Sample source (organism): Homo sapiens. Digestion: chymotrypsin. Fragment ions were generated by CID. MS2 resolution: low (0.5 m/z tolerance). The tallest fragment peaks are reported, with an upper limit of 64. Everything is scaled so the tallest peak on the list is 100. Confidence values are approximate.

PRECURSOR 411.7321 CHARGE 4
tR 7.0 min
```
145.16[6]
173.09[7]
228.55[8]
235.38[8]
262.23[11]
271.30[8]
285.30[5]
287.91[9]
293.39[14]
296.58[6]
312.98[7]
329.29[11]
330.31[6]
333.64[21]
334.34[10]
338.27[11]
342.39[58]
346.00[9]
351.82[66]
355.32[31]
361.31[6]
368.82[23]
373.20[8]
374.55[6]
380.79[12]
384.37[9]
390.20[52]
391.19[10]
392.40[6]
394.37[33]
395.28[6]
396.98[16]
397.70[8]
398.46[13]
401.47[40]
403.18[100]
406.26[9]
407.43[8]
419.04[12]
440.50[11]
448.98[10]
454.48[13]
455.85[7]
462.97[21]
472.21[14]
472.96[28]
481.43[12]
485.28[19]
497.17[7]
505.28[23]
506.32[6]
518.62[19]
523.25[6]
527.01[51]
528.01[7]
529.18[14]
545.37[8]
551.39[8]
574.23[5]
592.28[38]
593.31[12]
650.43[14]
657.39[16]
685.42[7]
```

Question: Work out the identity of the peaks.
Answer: y2 = 262.23, y3 = 390.20, y4 = 505.28, y5 = 592.28, y8++ = 481.43, b5++ = 342.39, b6++ = 406.26, b7++ = 462.97, b8++ = 527.01, y3-NH3 = 373.20, y5-H2O = 574.23, b4-NH3 = 551.39, b8+++ or y6-H2O++ = 351.82, y3 isotope = 391.19, y4 isotope = 506.32, y5 isotope = 593.31

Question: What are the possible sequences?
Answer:
1) RRRVDQLKSDQSR - 0.99

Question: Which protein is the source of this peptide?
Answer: Keratin, type II cytoskeletal 1 (KRT1, P04264), residues 239 to 251.

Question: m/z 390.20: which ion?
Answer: The ion y3 accounts for m/z 390.20: the last 3 residues (QSR), charge 1+.